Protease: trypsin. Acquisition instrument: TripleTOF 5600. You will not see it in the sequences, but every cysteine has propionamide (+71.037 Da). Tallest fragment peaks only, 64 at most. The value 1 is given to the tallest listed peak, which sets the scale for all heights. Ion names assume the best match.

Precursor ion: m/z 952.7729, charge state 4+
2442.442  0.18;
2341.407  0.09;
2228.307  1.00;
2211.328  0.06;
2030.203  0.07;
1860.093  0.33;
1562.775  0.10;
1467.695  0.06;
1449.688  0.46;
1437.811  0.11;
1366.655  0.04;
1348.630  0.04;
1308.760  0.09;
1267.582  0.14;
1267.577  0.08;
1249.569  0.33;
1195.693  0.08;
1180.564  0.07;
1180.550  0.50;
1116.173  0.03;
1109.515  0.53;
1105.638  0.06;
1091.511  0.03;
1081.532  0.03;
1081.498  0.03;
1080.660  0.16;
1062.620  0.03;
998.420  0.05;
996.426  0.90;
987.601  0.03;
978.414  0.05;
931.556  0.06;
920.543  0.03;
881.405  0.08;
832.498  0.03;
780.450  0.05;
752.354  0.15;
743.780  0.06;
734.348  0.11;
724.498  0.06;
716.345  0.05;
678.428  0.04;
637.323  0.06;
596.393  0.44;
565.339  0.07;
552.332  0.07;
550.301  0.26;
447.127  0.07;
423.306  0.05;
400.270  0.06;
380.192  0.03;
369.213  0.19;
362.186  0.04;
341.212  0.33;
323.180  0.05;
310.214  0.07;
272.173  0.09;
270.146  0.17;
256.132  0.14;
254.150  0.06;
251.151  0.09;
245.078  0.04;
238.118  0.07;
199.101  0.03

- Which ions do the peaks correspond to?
  272.173 [y2], 400.270 [y3], 596.393 [y5], 1080.660 [y9], 1195.693 [y10], 1308.760 [y11], 1437.811 [y12], 832.498 [y14(2+)], 1860.093 [y16], 2030.203 [y18], 2228.307 [y20], 2341.407 [y21], 2442.442 [y22], 251.151 [b2], 380.192 [b3], 550.301 [b5], 637.323 [b6], 752.354 [b7], 881.405 [b8], 996.426 [b9], 1109.515 [b10], 1180.550 [b11], 1267.582 [b12], 1366.655 [b13], 1467.695 [b14], 734.348 [b14(2+)], 1105.638 [y20-H2O(2+)], 362.186 [b3-H2O], 978.414 [b9-H2O], 1091.511 [b10-H2O], 1249.569 [b12-H2O], 1348.630 [b13-H2O], 1449.688 [b14-H2O], 1562.775 [b15-H2O], 238.118 [int(PTG-H2O)], 245.078 [int(DE)], 256.132 [int(PTG)], 310.214 [int(IPV)], 369.213 [int(LPTG)], 565.339 [int(PTGIPV)]

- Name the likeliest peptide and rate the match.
  HLEGISDEDIASVTLPTGIPVLLELDENLKPVKPR (99%)

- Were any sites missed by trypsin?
  There are none.

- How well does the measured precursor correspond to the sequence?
  The theoretical m/z is 952.7740, which gives an error of -1.2 ppm.

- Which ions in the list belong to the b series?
  b2, b3, b5, b6, b7, b8, b9, b10, b11, b12, b13 and b14.

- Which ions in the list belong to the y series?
  y2, y3, y5, y9, y10, y11, y12, y14, y16, y18, y20, y21 and y22.